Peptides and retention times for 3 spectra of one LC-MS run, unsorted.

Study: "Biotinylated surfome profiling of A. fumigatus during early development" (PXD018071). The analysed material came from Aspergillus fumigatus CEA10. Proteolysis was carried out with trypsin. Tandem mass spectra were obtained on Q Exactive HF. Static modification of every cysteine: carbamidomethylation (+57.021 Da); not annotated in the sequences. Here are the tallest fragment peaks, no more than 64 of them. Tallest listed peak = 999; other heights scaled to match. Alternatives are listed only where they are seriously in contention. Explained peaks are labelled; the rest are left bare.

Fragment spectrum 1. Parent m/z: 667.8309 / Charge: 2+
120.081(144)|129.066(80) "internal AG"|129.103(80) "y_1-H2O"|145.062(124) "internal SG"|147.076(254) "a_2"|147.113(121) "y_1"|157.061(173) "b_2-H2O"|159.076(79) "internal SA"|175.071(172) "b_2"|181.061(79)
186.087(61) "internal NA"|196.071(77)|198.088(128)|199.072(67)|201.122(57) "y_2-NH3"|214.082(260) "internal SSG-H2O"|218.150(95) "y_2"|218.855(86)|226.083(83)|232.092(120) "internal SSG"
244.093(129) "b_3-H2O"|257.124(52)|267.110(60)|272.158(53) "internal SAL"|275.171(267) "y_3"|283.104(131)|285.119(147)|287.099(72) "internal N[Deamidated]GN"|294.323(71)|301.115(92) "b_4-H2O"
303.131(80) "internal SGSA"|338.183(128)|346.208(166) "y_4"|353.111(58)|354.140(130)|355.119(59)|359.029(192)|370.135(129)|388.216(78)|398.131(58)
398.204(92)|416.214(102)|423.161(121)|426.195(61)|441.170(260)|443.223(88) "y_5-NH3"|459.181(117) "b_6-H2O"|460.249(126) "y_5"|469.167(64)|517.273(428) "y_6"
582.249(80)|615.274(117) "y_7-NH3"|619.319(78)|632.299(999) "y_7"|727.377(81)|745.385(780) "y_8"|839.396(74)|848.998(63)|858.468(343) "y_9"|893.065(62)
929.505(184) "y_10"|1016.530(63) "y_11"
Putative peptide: SSSGSALLN[Deamidated]GNAGAK [0.98]
RT (min): 39.4

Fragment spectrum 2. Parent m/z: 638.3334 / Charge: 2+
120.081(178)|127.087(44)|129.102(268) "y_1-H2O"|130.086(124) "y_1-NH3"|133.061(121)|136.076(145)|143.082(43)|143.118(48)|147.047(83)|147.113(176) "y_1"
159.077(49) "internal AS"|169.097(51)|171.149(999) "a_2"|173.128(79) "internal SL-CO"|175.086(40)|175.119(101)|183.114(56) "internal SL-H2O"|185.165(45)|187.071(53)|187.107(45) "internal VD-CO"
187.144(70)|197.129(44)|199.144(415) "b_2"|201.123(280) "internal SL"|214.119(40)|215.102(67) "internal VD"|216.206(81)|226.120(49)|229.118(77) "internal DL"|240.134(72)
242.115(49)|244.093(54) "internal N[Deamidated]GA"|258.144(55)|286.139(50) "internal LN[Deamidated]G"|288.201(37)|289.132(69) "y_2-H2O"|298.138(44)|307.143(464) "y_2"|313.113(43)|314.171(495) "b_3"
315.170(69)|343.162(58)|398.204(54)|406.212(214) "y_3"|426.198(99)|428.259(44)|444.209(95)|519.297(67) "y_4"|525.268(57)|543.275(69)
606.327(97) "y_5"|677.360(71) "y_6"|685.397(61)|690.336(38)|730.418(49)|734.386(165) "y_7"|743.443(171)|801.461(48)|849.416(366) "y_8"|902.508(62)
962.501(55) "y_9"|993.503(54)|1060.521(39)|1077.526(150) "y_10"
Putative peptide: VVDLN[Deamidated]GASLVCK [0.99]
RT (min): 76.2

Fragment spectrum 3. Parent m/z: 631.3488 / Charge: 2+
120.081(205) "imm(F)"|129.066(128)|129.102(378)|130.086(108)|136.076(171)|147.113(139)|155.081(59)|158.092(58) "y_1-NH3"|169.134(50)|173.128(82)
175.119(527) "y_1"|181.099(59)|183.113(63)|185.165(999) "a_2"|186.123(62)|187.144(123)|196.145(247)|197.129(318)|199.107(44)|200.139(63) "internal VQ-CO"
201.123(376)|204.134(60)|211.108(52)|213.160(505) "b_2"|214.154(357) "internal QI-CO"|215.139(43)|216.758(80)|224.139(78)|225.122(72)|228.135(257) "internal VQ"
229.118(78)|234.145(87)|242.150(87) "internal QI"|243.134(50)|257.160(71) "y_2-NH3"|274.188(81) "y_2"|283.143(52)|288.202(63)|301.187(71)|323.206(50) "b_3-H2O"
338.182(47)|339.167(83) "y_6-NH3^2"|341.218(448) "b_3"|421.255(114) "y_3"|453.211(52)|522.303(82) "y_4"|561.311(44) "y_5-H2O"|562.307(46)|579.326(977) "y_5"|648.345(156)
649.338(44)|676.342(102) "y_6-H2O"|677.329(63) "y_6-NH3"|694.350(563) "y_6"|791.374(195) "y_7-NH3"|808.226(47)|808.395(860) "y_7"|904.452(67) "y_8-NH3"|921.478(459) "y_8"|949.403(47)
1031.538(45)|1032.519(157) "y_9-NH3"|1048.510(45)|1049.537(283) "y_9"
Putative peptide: LVQINN[Deamidated]GTFVR [0.99]
RT (min): 77.9